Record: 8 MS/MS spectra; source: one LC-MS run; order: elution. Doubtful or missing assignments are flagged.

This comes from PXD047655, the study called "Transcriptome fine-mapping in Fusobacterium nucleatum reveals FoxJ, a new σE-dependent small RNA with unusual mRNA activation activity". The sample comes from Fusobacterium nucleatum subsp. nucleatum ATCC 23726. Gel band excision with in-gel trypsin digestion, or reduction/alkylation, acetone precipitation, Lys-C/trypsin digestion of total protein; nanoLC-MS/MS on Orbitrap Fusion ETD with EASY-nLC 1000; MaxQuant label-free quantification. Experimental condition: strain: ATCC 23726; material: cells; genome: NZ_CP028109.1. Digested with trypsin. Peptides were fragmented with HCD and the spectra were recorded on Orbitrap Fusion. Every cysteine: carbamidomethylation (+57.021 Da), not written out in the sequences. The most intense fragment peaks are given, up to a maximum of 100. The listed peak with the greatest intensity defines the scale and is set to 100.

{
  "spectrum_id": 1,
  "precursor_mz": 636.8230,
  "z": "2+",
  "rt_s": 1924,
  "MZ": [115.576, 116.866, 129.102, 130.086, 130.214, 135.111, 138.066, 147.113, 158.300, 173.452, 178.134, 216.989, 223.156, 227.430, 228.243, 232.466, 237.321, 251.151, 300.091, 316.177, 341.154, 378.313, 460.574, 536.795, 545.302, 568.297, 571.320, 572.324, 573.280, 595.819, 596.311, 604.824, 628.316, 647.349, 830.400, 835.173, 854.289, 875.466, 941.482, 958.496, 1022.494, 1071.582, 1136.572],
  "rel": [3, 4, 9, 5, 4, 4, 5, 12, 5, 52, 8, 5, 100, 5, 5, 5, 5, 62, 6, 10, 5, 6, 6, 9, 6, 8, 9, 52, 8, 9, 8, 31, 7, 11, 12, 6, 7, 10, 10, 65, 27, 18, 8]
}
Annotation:
147.11  y1 +K
647.35  y5
875.47  y7 +LD
1022.49  y8 +M[Oxidation]
568.30  y9++ +I
251.15  b2 +HI
129.10  y1-H2O
130.09  y1-NH3
958.50  y8-CH4SO
1071.58  y9-CH4SO
223.16  a2
604.82  prec-CH4SO++
628.32  prec-NH3++
Top hit: HIM[Oxidation]LDRENTK
Reliability: firm
Mods: oxidation on M3
Cleavages seen: 5 of 9
Source protein: Cytidylyltransferase (spsF, D5RFG0)
Protein's organism: Fusobacterium nucleatum

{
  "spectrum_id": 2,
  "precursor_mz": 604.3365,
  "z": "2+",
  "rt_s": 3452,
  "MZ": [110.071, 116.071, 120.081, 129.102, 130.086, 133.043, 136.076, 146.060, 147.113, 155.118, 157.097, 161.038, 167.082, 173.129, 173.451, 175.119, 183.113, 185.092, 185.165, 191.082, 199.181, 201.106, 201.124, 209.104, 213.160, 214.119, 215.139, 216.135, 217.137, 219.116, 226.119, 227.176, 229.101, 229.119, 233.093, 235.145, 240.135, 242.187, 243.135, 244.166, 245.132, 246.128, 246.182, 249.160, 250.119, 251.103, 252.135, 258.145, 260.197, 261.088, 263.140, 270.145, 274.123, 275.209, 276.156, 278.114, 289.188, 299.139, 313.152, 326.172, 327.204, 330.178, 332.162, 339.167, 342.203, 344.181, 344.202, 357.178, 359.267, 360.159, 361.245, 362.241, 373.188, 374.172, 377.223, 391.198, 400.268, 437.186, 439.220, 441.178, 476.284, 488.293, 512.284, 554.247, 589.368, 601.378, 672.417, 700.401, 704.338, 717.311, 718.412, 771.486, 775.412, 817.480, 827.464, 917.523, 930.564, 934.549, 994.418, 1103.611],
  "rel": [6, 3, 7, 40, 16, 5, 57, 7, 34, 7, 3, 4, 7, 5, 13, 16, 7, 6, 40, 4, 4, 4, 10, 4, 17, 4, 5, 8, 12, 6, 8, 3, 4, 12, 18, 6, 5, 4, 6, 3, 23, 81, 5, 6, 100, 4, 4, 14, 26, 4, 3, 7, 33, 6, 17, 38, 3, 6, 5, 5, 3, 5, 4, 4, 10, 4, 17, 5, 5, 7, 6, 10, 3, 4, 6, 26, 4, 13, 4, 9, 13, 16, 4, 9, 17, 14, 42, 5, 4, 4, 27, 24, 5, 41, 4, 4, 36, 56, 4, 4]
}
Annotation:
147.11  y1 +K
275.21  y2 +K
362.24  y3 +S
476.28  y4 +N
589.37  y5 +I
718.41  y6 +E
817.48  y7 +V
930.56  y8 +L
278.11  b2 +NY
391.20  b3 +L
129.10  y1-H2O
130.09  y1-NH3
700.40  y6-H2O
261.09  b2-NH3
373.19  b3-H2O
374.17  b3-NH3
250.12  a2
330.18  internal NSK
339.17  internal EIN-H2O
342.20  internal LVE
357.18  internal EIN
136.08  Y immonium
Top hit: NYLVEINSKK
Reliability: firm
Mods: none
Cleavages seen: 8 of 9
Source protein: Choline/ethanolamine kinase (HMPREF0397_0551, D5RBG6)
Protein's organism: Fusobacterium nucleatum

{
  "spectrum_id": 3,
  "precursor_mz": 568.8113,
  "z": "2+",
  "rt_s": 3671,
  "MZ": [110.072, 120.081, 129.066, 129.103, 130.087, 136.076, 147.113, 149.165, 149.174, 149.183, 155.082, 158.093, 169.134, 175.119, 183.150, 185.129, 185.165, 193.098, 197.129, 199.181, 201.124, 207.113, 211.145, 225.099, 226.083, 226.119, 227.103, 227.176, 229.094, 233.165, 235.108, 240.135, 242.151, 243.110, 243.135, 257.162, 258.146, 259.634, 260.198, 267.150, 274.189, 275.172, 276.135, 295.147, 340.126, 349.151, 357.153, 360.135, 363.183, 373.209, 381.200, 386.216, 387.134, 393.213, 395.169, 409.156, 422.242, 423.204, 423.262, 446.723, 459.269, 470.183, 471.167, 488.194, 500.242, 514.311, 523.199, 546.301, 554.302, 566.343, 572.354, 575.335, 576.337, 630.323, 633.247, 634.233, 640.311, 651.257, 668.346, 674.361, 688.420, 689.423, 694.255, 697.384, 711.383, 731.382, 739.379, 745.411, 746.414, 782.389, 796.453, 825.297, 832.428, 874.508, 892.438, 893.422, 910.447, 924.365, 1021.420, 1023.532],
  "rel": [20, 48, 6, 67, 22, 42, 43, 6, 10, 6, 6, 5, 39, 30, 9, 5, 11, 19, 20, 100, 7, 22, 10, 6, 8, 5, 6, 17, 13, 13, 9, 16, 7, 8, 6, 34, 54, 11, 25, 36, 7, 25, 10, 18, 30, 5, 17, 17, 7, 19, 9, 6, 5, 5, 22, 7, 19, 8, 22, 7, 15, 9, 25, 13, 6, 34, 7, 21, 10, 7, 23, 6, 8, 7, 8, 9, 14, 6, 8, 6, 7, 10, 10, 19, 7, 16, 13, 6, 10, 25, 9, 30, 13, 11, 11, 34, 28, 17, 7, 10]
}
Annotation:
147.11  y1 +K
260.20  y2 +L
423.26  y3 +Y
554.30  y4 +M
668.35  y5 +N
782.39  y6 +N
910.45  y7 +Q
1023.53  y8 +I
227.18  b2 +II
129.10  y1-H2O
130.09  y1-NH3
893.42  y7-NH3
199.18  a2
357.15  internal QNN
360.14  internal NNM
409.16  internal NMY
488.19  internal QNNM
523.20  internal NNMY
136.08  Y immonium
Top hit: IIQNNMYLK
Reliability: firm
Mods: none
Cleavages seen: 8 of 8
Source protein: DJ-1/PfpI family protein (HMPREF0397_0983, D5RCP8)
Protein's organism: Fusobacterium nucleatum

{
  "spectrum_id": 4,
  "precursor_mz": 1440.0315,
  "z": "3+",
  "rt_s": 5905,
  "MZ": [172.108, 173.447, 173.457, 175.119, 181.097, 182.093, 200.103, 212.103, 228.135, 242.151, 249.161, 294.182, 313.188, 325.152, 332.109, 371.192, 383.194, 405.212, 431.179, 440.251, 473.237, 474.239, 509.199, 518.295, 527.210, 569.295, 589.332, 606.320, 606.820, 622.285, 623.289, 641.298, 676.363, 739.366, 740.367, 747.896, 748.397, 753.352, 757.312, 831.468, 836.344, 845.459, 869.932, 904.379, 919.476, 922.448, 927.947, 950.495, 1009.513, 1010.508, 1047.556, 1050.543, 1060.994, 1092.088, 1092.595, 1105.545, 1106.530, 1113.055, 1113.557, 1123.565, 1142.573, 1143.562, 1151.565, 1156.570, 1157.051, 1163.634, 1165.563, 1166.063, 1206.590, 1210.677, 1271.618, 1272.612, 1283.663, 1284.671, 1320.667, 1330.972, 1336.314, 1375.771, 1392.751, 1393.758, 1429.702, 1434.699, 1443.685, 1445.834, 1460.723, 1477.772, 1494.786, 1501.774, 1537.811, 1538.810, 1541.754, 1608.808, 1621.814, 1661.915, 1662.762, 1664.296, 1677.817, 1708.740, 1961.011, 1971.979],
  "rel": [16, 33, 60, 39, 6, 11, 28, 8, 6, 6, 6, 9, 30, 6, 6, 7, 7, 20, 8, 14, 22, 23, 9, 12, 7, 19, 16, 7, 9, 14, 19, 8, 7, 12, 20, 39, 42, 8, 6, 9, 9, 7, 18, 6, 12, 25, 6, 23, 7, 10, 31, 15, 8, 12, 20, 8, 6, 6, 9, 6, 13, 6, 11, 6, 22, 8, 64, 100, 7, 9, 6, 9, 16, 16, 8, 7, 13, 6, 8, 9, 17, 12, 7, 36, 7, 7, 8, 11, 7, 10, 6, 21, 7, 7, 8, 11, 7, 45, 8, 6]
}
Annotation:
175.12  y1 +R
606.32  y10++
1494.79  y13 +SPV
747.90  y13++
869.93  y15++ +ED
1165.56  y20++
200.10  b2 +QA
313.19  b3 +I
1157.05  y20-NH3++
182.09  b2-H2O
1971.98  b18-NH3
172.11  a2
294.18  internal PVP
332.11  internal EDS
371.19  internal IQE
440.25  internal PTIQ
569.30  internal PTIQE
606.82  y10++ M+1
748.40  y13++ M+1
1166.06  y20++ M+1
Top hit: QAIPTIQEIHQSDADLLDPLHEDEDSPVPGLTHRYPDR
Reliability: tentative

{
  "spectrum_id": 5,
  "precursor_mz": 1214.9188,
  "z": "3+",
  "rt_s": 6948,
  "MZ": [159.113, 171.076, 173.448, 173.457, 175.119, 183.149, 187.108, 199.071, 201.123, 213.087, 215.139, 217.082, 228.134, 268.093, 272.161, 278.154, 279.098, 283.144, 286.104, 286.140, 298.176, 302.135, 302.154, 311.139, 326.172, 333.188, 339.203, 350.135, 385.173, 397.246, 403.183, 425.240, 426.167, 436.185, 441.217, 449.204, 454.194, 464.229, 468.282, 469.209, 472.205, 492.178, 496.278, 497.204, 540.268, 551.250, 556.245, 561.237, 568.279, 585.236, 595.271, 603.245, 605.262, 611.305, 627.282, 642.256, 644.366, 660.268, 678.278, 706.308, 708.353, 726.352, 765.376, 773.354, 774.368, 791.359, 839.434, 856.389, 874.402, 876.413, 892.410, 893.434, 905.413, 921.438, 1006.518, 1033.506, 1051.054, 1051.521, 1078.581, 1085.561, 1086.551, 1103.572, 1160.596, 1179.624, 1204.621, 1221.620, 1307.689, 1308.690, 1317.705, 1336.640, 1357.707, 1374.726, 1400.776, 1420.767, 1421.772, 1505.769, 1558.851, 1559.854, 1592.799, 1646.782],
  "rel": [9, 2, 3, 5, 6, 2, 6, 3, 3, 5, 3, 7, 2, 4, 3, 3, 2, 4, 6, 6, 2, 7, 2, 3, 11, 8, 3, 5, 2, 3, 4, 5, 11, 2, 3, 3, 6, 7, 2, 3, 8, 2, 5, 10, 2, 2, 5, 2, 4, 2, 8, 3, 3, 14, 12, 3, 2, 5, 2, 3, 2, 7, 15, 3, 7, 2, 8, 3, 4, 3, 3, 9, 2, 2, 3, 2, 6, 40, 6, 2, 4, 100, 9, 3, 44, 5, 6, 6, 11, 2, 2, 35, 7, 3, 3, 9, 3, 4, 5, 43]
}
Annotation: nothing assigned
Top hit: not identified

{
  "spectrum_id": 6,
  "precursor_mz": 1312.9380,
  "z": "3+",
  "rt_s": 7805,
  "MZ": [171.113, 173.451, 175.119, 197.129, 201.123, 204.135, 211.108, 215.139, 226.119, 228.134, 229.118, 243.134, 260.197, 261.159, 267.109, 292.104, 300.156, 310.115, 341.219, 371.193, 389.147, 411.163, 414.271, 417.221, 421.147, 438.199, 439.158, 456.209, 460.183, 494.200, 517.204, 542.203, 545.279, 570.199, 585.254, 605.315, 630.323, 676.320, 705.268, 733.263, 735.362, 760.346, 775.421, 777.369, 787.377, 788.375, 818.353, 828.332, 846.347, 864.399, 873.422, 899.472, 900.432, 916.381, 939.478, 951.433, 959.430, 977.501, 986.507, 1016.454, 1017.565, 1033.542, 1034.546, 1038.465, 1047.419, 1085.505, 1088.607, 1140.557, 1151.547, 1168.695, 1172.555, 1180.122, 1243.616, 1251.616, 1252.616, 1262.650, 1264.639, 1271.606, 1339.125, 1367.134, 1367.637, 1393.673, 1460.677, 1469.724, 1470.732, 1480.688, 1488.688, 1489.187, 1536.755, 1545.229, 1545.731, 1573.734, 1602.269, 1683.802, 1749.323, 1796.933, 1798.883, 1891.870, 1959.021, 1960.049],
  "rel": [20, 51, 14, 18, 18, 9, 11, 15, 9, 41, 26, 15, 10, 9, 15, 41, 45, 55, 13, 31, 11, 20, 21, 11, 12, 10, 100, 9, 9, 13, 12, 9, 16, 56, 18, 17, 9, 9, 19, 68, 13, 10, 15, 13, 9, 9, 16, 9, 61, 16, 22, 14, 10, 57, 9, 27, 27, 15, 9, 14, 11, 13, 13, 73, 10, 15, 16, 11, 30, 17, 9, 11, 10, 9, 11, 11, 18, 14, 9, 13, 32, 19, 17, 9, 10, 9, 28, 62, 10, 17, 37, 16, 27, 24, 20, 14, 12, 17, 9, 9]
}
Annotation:
175.12  y1 +R
417.22  y4 +AGN
545.28  y6 +GA
676.32  y7 +M
777.37  y8 +T
864.40  y9 +S
951.43  y10 +S
1038.47  y11 +S
310.12  b3 +GDH
439.16  b4 +E
570.20  b5 +M
733.26  b6 +Y
846.35  b7 +L
959.43  b8 +L
1016.45  b9 +G
760.35  y8-NH3
292.10  b3-H2O
421.15  b4-H2O
828.33  b7-H2O
411.16  a4
542.20  a5
705.27  a6
818.35  a7
Top hit: GDHEMYLLGWGTVTRDPDYGM[Oxidation]FELVSSSTMGAAGNR
Reliability: good
Mods: oxidation on M21
Cleavages seen: 15 of 35

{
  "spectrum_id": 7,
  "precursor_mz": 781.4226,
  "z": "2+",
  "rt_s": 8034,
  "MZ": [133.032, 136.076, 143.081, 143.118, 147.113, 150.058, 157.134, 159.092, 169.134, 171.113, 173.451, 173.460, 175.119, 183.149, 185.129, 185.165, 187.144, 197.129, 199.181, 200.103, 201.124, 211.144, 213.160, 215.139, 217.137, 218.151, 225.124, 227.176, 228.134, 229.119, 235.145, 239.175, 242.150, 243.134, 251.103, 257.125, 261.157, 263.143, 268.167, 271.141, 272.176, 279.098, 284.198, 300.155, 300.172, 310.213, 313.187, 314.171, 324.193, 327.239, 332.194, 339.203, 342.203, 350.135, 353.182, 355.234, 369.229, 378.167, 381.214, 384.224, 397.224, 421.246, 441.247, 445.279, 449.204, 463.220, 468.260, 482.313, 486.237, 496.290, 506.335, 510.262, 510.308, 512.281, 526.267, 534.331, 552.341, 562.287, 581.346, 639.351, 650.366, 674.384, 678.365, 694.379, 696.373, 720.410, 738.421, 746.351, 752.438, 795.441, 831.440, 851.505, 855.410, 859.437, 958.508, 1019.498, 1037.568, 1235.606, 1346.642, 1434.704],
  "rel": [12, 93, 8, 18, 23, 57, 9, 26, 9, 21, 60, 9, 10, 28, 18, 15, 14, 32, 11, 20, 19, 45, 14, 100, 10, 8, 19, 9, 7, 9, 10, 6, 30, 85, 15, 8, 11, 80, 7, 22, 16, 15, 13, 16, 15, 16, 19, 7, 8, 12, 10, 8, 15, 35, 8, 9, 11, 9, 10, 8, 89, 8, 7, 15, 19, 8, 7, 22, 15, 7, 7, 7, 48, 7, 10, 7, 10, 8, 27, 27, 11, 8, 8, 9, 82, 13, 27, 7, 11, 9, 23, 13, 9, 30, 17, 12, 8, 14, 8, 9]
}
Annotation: nothing assigned
Top hit: unassigned

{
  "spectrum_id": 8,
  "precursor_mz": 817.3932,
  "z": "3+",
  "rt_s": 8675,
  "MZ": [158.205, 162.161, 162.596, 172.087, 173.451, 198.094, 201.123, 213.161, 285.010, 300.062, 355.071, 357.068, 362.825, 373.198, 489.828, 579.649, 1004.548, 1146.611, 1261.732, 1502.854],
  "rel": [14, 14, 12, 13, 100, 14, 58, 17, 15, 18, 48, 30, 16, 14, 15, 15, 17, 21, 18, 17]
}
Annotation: nothing assigned
Top hit: no peptide assigned